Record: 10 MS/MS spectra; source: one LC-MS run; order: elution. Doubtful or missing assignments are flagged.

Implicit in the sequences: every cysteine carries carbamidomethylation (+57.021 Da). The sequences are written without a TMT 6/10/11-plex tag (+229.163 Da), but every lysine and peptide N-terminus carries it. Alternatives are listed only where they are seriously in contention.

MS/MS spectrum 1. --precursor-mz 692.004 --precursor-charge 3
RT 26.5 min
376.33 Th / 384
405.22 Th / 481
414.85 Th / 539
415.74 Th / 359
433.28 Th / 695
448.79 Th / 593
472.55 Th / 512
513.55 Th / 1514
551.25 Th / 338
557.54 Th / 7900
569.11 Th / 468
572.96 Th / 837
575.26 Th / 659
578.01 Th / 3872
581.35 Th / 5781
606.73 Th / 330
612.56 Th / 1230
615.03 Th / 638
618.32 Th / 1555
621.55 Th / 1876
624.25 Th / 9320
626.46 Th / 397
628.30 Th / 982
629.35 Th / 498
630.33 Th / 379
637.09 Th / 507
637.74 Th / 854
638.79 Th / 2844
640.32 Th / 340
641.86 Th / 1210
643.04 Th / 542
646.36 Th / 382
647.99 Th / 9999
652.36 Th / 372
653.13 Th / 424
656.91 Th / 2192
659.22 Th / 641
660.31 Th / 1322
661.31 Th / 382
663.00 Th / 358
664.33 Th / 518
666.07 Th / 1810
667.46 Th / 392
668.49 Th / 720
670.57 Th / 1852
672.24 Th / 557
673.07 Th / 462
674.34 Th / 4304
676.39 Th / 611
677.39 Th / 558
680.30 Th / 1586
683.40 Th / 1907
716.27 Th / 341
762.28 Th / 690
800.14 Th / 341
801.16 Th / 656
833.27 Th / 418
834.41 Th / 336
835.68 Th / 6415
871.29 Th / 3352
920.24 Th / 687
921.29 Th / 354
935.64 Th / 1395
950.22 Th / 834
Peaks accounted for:
- 405.22: y4
- 551.25: b3
- 652.36: b4
- 513.55: b7(2+)
- 578.01: b8(2+)
- 621.55: b9(2+)
- 656.91: b10(2+)
- 835.68: b11(2+)
- 557.54: b11(3+)
- 871.29: b12(2+)
- 935.64: b13(2+)
- 624.25: b13(3+)
- 612.56: b9-18(2+)
Potential peptides:
* HSPTEDEESAKAEAD, probability 0.99
Formula: C80[13C]8H138N20[15N]2O35; Share of listed intensity explained: 42%; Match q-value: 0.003

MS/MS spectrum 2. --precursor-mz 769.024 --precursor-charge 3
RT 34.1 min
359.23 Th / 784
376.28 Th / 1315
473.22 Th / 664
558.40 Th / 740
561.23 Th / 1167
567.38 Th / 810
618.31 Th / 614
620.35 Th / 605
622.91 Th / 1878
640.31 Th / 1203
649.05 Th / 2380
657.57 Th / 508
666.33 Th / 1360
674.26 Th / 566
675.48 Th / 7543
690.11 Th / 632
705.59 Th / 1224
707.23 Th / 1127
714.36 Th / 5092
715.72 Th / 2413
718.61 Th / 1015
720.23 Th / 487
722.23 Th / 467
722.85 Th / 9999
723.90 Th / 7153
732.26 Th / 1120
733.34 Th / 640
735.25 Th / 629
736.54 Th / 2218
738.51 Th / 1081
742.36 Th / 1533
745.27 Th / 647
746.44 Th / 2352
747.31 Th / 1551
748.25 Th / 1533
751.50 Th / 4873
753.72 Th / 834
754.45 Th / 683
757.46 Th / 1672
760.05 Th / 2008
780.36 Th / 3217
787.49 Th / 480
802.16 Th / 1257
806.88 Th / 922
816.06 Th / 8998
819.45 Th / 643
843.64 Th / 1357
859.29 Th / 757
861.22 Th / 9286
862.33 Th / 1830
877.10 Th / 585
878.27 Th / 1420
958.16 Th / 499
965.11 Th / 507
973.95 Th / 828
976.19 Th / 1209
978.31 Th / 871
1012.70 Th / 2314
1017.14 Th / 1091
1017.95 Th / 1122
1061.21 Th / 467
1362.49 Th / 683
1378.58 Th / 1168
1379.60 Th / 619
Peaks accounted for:
- 359.23: y3
- 473.22: y4
- 620.35: y5
- 707.23: y6
- 878.27: y8
- 674.26: y12(2+)
- 722.85: y13(2+)
- 787.49: y14(2+)
- 618.31: b4
- 732.26: b5
- 861.22: b6
- 843.64: b14(2+)
- 973.95: b16(2+)
- 1017.95: b17(2+)
- 705.59: b11-18(2+)
- 965.11: b16-18(2+)
- 714.36: b11(2+) or b5-18
- 733.34: b5+i
- 862.33: b6+i
Potential peptides:
* SETANEPPQDEGNSFNSPR, probability 0.99
Formula: C92[13C]4H146N27[15N]O38; Share of listed intensity explained: 33%; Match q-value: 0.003

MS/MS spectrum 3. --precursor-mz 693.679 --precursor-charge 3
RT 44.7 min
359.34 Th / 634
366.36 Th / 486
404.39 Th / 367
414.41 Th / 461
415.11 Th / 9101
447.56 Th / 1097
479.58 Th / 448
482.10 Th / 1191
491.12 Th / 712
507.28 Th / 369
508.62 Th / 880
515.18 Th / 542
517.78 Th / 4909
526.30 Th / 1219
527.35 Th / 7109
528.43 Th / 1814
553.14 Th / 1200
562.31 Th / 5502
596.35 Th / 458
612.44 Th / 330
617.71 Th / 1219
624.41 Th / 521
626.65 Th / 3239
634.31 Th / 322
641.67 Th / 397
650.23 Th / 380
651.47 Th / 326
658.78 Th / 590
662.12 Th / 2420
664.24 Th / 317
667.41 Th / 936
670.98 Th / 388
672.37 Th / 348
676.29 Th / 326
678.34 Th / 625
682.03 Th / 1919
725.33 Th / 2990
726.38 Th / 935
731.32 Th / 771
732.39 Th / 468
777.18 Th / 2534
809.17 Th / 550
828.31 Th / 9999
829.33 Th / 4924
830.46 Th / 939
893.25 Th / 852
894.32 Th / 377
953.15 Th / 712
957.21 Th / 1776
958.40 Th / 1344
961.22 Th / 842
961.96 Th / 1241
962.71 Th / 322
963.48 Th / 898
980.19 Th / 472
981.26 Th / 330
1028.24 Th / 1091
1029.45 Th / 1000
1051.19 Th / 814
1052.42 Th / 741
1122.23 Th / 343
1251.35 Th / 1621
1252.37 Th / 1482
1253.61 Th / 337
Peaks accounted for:
- 731.32: y7
- 828.31: y8
- 415.11: y8(2+)
- 957.21: y9
- 1028.24: y10
- 777.18: y16(2+)
- 527.35: b3
- 893.25: b7
- 980.19: b8
- 1051.19: b9
- 526.30: b9(2+)
- 1122.23: b10
- 1251.35: b11
- 626.65: b11(2+)
- 528.43: b3+i
- 732.39: y7+i
- 829.33: y8+i
- 894.32: b7+i
- 958.40: y9+i
- 981.26: b8+i
- 1252.37: b11+i
Potential peptides:
* EPAPPN[Deamidated]GSAAEPPTEAASR, probability 0.95
Formula: C85[13C]4H140N23[15N]O33; Share of listed intensity explained: 55%; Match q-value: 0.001

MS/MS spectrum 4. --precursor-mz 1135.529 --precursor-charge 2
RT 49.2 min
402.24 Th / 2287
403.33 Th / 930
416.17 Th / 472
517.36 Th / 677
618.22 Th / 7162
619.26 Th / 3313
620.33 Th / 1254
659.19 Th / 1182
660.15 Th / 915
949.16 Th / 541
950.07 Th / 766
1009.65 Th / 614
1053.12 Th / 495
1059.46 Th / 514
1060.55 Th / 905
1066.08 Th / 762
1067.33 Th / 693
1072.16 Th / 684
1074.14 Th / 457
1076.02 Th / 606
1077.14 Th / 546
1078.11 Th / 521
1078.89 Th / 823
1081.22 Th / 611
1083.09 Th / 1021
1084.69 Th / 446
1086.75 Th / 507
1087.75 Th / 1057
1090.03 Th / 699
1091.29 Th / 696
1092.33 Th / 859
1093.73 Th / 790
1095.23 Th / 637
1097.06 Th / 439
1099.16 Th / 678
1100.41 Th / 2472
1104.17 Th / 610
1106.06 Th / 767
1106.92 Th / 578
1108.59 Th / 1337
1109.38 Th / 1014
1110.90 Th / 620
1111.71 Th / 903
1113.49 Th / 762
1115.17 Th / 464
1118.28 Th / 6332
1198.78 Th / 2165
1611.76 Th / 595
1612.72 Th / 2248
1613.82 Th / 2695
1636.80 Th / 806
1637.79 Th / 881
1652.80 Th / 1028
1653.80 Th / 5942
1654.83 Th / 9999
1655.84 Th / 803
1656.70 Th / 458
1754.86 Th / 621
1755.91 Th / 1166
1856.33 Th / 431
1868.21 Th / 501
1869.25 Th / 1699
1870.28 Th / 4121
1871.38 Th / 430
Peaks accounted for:
- 402.24: y3
- 517.36: y4
- 659.19: y6
- 1652.80: y14
- 416.17: b2
- 618.22: b4
- 1611.76: b12
- 1059.46: b8-18
- 1060.55: b8-17
- 619.26: b4+i
Potential peptides:
* GESDPAYQQYQDAAN[Deamidated]NLR, probability 0.25

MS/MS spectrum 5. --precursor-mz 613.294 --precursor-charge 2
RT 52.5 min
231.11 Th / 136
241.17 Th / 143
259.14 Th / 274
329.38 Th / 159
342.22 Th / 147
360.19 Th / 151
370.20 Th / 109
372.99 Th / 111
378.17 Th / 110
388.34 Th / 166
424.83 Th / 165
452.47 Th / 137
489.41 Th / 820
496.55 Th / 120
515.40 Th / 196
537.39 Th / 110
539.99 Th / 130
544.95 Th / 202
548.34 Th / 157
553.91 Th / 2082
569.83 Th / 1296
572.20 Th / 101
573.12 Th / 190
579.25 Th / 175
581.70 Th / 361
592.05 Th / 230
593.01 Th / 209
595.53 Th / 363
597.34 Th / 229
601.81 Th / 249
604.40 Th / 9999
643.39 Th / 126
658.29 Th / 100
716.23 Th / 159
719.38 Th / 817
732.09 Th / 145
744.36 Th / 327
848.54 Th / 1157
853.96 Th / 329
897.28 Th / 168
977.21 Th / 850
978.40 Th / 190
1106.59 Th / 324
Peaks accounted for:
- 719.38: b5
- 848.54: b6
- 977.21: b7
- 1106.59: b8
- 604.40: parent-18(2+)
- 978.40: b7+i
Potential peptides:
* VGEGFEEET, probability 0.99
Formula: C50[13C]4H81N10[15N]O21; Share of listed intensity explained: 56%; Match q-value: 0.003

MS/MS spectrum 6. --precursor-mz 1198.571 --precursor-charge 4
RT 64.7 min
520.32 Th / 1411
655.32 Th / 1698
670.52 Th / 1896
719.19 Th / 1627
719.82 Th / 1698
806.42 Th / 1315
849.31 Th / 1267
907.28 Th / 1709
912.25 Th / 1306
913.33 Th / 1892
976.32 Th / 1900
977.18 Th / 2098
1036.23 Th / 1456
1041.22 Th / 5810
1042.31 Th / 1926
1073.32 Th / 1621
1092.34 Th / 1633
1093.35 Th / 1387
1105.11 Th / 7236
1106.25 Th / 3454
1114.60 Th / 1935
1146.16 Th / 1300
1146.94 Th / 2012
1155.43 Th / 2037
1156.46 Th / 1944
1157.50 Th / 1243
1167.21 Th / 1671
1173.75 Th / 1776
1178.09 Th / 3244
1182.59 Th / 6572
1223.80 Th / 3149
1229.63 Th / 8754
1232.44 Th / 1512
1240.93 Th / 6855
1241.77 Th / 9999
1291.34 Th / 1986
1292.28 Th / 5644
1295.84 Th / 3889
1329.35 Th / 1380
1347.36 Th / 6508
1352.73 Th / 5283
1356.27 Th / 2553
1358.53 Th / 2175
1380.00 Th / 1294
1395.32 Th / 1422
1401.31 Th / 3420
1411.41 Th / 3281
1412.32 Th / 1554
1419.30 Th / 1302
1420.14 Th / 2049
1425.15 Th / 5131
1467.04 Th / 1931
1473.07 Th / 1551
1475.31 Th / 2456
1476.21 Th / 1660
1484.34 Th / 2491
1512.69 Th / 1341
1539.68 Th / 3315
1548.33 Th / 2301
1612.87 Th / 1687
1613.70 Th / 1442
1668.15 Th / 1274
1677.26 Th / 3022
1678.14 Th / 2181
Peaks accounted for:
- 520.32: y3
- 806.42: y6
- 907.28: y7
- 1512.69: y12
- 1240.93: y19(2+)
- 1420.14: y22(2+)
- 1677.26: y26(2+)
- 1229.63: y29(3+)
- 976.32: b6
- 670.52: b9(2+)
- 719.82: b10(2+)
- 977.18: b14(2+)
- 1041.22: b15(2+)
- 1105.11: b16(2+)
- 1539.68: b22(2+)
- 719.19: b4 or y5
Potential peptides:
* M[Oxidation]QVDQEEPHVEEQQQQTPAENKAESEEMETSQAGSK as its M+1 isotope, probability 0.35
* M[Oxidation]QVDQEEPHVEEQQQQTPAEN[Deamidated]KAESEEMETSQAGSK, probability 0.35

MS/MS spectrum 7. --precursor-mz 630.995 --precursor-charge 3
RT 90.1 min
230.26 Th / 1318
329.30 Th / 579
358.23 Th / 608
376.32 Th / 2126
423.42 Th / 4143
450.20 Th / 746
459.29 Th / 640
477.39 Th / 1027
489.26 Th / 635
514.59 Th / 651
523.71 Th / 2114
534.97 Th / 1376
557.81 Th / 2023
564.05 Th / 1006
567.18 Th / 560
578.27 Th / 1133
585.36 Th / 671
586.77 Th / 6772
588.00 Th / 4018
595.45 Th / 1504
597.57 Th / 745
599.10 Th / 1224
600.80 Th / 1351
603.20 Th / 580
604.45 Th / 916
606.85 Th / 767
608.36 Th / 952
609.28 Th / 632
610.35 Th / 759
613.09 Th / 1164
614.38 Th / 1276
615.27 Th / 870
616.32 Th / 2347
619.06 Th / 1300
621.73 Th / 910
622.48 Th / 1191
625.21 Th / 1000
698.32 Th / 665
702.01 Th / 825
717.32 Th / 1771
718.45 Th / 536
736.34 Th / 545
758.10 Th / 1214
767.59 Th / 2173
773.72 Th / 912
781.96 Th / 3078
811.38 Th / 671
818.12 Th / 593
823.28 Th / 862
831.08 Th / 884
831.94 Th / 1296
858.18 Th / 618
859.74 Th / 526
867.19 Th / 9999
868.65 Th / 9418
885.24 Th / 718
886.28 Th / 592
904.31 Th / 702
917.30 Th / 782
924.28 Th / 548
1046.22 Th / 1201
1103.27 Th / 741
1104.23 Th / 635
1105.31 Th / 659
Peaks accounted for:
- 376.32: y1
- 477.39: y2
- 608.36: y3
- 736.34: y5
- 823.28: y6
- 702.01: y11(2+)
- 781.96: y12(2+)
- 329.30: b1
- 489.26: b2
- 717.32: b4
- 917.30: b6
- 534.97: b7(2+)
- 578.27: b8(2+)
- 606.85: b9(2+)
- 358.23: y1-18
- 450.20: b6-18(2+)
- 625.21: parent-18(3+)
Potential peptides:
* VCVETVESGAMTK plus a sodium ion in place of a proton (+21.982 Da), site not determined, probability 0.90

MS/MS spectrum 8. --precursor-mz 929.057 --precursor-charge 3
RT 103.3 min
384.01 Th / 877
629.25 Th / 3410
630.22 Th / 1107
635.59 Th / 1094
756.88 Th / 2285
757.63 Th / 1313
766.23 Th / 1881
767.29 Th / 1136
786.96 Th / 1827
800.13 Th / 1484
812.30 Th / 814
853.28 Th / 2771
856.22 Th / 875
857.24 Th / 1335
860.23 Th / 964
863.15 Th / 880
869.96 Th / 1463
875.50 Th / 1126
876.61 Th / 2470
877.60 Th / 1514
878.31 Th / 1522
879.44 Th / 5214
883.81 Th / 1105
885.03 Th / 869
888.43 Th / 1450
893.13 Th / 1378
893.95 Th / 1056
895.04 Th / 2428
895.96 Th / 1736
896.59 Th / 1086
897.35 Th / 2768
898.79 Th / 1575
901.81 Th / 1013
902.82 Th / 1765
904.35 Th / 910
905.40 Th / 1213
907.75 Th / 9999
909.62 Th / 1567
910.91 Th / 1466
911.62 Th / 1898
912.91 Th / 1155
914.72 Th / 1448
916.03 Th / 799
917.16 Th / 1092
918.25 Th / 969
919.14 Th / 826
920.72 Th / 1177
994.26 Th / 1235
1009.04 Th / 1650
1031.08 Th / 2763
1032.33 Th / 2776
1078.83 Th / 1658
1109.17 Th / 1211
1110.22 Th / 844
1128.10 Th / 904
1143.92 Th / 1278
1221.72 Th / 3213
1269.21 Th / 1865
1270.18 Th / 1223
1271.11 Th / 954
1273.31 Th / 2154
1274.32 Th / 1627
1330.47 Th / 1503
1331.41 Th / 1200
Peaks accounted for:
- 629.25: y6
- 766.23: y7
- 895.04: y8
- 994.26: y9
- 1109.17: y10
- 1269.21: y11
- 756.88: y13(2+)
- 1221.72: y21(2+)
- 786.96: b5
- 916.03: b6
- 1031.08: b7
- 1273.31: b9
- 1330.47: b10
- 1078.83: b16(2+)
- 630.22: y6+i
- 767.29: y7+i
- 895.96: y8+i
- 1110.22: y10+i
- 1270.18: y11+i
- 1274.32: b9+i
- 1331.41: b10+i
Potential peptides:
* NPCGEEDLEGWCDVEHGGD[Dehydrated]GWR, probability 0.80

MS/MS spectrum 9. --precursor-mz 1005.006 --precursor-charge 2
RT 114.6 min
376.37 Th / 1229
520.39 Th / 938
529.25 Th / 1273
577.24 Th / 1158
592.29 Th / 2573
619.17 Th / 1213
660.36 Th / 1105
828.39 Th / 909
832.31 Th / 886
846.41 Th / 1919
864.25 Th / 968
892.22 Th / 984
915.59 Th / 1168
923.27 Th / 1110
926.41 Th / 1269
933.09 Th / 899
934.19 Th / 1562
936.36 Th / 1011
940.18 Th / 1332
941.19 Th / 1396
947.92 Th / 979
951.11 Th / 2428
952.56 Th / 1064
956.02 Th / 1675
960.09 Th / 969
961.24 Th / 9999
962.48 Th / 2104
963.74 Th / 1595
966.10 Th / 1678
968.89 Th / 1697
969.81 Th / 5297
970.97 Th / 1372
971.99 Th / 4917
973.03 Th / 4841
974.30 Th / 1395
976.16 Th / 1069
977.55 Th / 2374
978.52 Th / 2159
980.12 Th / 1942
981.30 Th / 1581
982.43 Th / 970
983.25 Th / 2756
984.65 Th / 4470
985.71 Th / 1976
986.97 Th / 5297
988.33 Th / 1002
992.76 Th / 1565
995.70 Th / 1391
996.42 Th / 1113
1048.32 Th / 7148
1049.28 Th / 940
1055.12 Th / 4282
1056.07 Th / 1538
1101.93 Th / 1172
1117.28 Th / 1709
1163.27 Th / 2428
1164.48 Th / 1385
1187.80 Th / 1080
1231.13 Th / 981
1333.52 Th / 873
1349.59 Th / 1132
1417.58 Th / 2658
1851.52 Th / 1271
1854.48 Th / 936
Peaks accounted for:
- 376.37: y1
- 592.29: y3
- 934.19: y6
- 1048.32: y7
- 1163.27: y8
- 1349.59: y9
- 529.25: b3
- 660.36: b4
- 846.41: b5
- 961.24: b6
- 1417.58: b10
- 828.39: b5-18
- 995.70: parent-18(2+)
- 1049.28: y7+i
Potential peptides:
* LGEMWN[Deamidated]NLNDSEK, probability 0.85
* LGEMWNN[Deamidated]LNDSEK, probability 0.05
* LGEMWNNLN[Deamidated]DSEK, probability 0.05
Formula: C81[13C]8H139N19[15N]2O29S; Share of listed intensity explained: 29%; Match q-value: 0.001

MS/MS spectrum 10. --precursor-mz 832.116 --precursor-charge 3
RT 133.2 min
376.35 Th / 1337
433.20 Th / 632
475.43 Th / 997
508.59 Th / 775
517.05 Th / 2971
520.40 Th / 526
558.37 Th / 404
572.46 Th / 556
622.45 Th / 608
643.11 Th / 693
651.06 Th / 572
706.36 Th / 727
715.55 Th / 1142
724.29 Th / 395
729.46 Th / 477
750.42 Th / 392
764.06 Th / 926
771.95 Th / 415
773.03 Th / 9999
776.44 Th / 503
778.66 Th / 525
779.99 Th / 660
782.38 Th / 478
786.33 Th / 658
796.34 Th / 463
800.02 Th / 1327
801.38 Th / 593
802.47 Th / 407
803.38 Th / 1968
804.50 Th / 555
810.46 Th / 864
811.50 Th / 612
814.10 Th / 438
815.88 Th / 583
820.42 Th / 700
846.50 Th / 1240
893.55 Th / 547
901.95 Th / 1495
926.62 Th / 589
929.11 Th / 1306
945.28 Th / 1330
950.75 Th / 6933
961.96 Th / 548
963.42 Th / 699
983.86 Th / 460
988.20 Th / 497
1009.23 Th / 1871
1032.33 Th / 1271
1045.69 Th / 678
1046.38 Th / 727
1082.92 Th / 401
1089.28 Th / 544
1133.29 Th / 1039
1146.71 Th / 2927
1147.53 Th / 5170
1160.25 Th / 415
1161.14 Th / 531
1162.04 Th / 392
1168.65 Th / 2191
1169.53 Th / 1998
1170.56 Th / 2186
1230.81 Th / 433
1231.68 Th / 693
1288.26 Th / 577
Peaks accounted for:
- 376.35: y1
- 433.20: y2
- 520.40: y3
- 803.38: y5
- 950.75: y6
- 776.44: y9(2+)
- 961.96: y12(2+)
- 572.46: b4
- 651.06: b8(2+)
- 715.55: b9(2+)
- 773.03: b10(2+)
- 846.50: b11(2+)
- 988.20: b13(2+)
- 764.06: b10-18(2+)
- 804.50: y5+i
Potential peptides:
* SSPAAWNKEDFPWSGK, probability 0.99
Formula: C107[13C]12H175N24[15N]3O31; Share of listed intensity explained: 37%; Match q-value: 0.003

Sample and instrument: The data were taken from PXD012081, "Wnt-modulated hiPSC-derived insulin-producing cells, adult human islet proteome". organism=Homo sapiens. Peptides were generated by digestion with trypsin. Instrument: Orbitrap Fusion, CID. Fragment m/z values are accurate only to about 0.5.